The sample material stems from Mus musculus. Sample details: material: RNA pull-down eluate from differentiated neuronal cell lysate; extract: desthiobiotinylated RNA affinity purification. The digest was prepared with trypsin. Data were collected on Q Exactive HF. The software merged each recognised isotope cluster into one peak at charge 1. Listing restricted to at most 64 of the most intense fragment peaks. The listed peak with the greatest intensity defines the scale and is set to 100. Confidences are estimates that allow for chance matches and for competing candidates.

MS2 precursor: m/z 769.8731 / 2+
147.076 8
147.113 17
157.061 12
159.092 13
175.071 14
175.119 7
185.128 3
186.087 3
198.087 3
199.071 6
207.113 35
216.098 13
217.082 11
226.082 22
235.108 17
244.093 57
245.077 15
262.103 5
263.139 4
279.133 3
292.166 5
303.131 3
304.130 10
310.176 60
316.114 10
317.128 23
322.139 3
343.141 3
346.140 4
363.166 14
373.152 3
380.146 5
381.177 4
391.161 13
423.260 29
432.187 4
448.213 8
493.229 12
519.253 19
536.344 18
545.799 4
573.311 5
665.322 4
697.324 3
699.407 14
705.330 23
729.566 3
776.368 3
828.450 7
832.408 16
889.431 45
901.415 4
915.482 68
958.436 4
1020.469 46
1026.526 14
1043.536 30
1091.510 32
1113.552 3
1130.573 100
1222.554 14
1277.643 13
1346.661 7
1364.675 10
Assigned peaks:
y1: 147.113
y2: 310.176
y3: 423.260
y4: 536.344
y5: 699.407
y6: 828.450
y7: 915.482
y8: 1043.536
y9: 1130.573
y10: 1277.643
y11: 1364.675
b2: 175.071
b3: 262.103
y2-H2O: 292.166
y9-NH3: 1113.552
y11-H2O: 1346.661
b2-H2O: 157.061
b3-H2O: 244.093
b4-H2O: 391.161
a2: 147.076
int SQ-H2O: 198.087
int SE-H2O: 199.071
int SF-CO: 207.113
int SQ: 216.098
int SE: 217.082
int SF: 235.108
int SQS: 303.131
int SSF-H2O: 304.130
int SSF: 322.139
int FSQ: 363.166
int SEY: 380.146
int SEYL: 493.229
Candidate sequences:
1. SSSFSQSEYLIYK (firm)
PTMs: none | Chemical formula: C70H103N15O24 | Precursor mass error: +1.0 ppm | Explained intensity: 63% | Cleavages seen: 11 of 12 | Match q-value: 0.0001